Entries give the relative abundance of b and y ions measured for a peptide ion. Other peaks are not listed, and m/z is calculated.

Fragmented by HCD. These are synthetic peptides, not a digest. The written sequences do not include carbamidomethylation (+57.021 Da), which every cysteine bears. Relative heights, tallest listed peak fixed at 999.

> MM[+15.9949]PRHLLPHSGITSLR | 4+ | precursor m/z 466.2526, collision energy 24
175.119 ; intensité 43 <y1> | 238.645 ; intensité 33 <y4++> | 279.083 ; intensité 97 <b2> | 288.203 ; intensité 18 <y2> | 295.187 ; intensité 22 <y5++> | 335.152 ; intensité 38 <b5++> | 367.214 ; intensité 45 <y7++> | 375.235 ; intensité 87 <y3>
377.197 ; intensité 131 <b9+++> | 391.694 ; intensité 28 <b6++> | 406.207 ; intensité 85 <b10+++> | 425.215 ; intensité 127 <b11+++> | 435.743 ; intensité 37 <y8++> | 444.258 ; intensité 23 <y12+++> | 448.236 ; intensité 103 <b7++> | 462.909 ; intensité 66 <b12+++>
476.283 ; intensité 370 <y4> | 484.270 ; intensité 154 <y9++> | 496.592 ; intensité 17 <b13+++> | 496.762 ; intensité 29 <b8++> | 525.603 ; intensité 14 <b14+++> | 528.642 ; intensité 999 <y14+++> | 540.812 ; intensité 56 <y10++> | 563.297 ; intensité 34 <b15+++>
565.292 ; intensité 150 <b9++> | 577.654 ; intensité 262 <y15+++> | 608.808 ; intensité 11 <b10++> | 637.318 ; intensité 58 <b11++> | 646.388 ; intensité 155 <y6> | 665.883 ; intensité 12 <y12++> | 669.296 ; intensité 29 <b5> | 693.860 ; intensité 22 <b12++>
733.420 ; intensité 120 <y7> | 895.464 ; intensité 44 <b7>

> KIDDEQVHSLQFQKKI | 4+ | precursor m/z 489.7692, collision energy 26
132.102 ; intensité 328 <y1> | 242.186 ; intensité 101 <b2> | 260.197 ; intensité 162 <y2> | 332.213 ; intensité 59 <y5++> | 357.213 ; intensité 92 <b3> | 365.174 ; intensité 58 <b6++> | 376.889 ; intensité 275 <y9+++> | 388.292 ; intensité 134 <y3>
396.242 ; intensité 44 <y6++> | 409.912 ; intensité 116 <y10+++> | 452.784 ; intensité 55 <y7++> | 472.240 ; intensité 200 <b4> | 483.238 ; intensité 132 <b8++> | 495.612 ; intensité 178 <y12+++> | 496.300 ; intensité 399 <y8++> | 516.350 ; intensité 106 <y4>
526.754 ; intensité 91 <b9++> | 533.954 ; intensité 164 <y13+++> | 564.830 ; intensité 745 <y9++> | 566.293 ; intensité 111 <b14+++> | 572.297 ; intensité 999 <y14+++> | 583.296 ; intensité 193 <b10++> | 601.283 ; intensité 101 <b5> | 608.992 ; intensité 261 <b15+++>
609.992 ; intensité 890 <y15+++> | 614.364 ; intensité 299 <y10++> | 647.325 ; intensité 265 <b11++> | 663.419 ; intensité 155 <y5> | 720.859 ; intensité 76 <b12++> | 729.341 ; intensité 202 <b6> | 742.915 ; intensité 138 <y12++> | 784.889 ; intensité 63 <b13++>
800.428 ; intensité 285 <y13++> | 828.410 ; intensité 130 <b7> | 848.936 ; intensité 77 <b14++> | 857.942 ; intensité 513 <y14++>

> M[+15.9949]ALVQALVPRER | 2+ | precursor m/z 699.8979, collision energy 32
175.119 ; intensité 999 <y1> | 219.080 ; intensité 400 <b2> | 304.162 ; intensité 267 <y2> | 332.164 ; intensité 525 <b3> | 534.320 ; intensité 200 <y9++> | 557.315 ; intensité 529 <y4> | 626.380 ; intensité 200 <y11++> | 840.505 ; intensité 451 <y7>
968.564 ; intensité 456 <y8>

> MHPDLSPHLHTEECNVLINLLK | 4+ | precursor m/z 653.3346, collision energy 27
147.113 ; intensité 52 <y1> | 260.197 ; intensité 59 <y2> | 269.107 ; intensité 766 <b2> | 300.708 ; intensité 15 <y5++> | 357.250 ; intensité 76 <y6++> | 366.159 ; intensité 3 <b3> | 373.281 ; intensité 32 <y3> | 406.784 ; intensité 17 <y7++>
422.873 ; intensité 3 <b11+++> | 458.211 ; intensité 7 <b8++> | 463.805 ; intensité 5 <y8++> | 465.887 ; intensité 24 <b12+++> | 481.186 ; intensité 32 <b4> | 487.324 ; intensité 173 <y4> | 508.902 ; intensité 64 <b13+++> | 514.753 ; intensité 4 <b9++>
543.821 ; intensité 17 <y9++> | 562.245 ; intensité 144 <b14+++> | 583.282 ; intensité 22 <b10++> | 594.270 ; intensité 39 <b5> | 600.259 ; intensité 319 <b15+++> | 600.408 ; intensité 601 <y5> | 633.282 ; intensité 129 <b16+++> | 633.806 ; intensité 12 <b11++>
644.012 ; intensité 4 <y16+++> | 670.977 ; intensité 10 <b17+++> | 681.302 ; intensité 21 <b6> | 698.327 ; intensité 55 <b12++> | 710.717 ; intensité 4 <y18+++> | 713.492 ; intensité 999 <y6> | 746.686 ; intensité 5 <b19+++> | 749.060 ; intensité 4 <y19+++>
762.849 ; intensité 106 <b13++> | 781.411 ; intensité 176 <y20+++> | 784.381 ; intensité 17 <b20+++> | 791.917 ; intensité 7 <y13++> | 812.560 ; intensité 129 <y7> | 822.075 ; intensité 5 <b21+++> | 827.097 ; intensité 5 <y21+++> | 842.864 ; intensité 174 <b14++>
848.459 ; intensité 4 <y14++> | 899.885 ; intensité 545 <b15++> | 915.414 ; intensité 5 <b8> | 916.988 ; intensité 5 <y15++> | 926.603 ; intensité 66 <y8> | 949.420 ; intensité 140 <b16++> | 965.514 ; intensité 21 <y16++> | 1005.962 ; intensité 30 <b17++>
1009.030 ; intensité 9 <y17++> | 1028.498 ; intensité 12 <b9> | 1065.572 ; intensité 10 <y18++> | 1086.634 ; intensité 11 <y9> | 1165.557 ; intensité 4 <b10> | 1215.677 ; intensité 5 <y10>

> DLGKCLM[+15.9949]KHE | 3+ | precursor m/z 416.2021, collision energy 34
148.060 ; intensité 223 <y1> | 229.118 ; intensité 122 <b2> | 280.628 ; intensité 4 <y4++> | 285.119 ; intensité 417 <y2> | 337.171 ; intensité 12 <y5++> | 413.214 ; intensité 160 <y3> | 417.186 ; intensité 103 <y6++> | 481.233 ; intensité 72 <y7++>
509.744 ; intensité 999 <y8++> | 560.250 ; intensité 79 <y4> | 566.286 ; intensité 66 <y9++> | 574.265 ; intensité 19 <b5> | 673.334 ; intensité 73 <y5> | 833.364 ; intensité 142 <y6> | 834.385 ; intensité 44 <b7>

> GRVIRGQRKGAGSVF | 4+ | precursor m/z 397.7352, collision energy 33
166.086 ; intensité 999 <y1> | 214.130 ; intensité 21 <b2> | 265.155 ; intensité 11 <y2> | 291.695 ; intensité 42 <b5++> | 313.198 ; intensité 8 <b3> | 320.206 ; intensité 14 <b6++> | 351.225 ; intensité 9 <b9+++> | 370.232 ; intensité 7 <b10+++>
384.235 ; intensité 8 <b7++> | 393.911 ; intensité 16 <b11+++> | 412.918 ; intensité 126 <b12+++> | 426.282 ; intensité 10 <b4> | 441.929 ; intensité 767 <b13+++> | 462.286 ; intensité 35 <b8++> | 474.952 ; intensité 303 <b14+++> | 554.844 ; intensité 6 <b10++>
590.363 ; intensité 8 <b11++> | 618.873 ; intensité 17 <b12++> | 662.389 ; intensité 64 <b13++>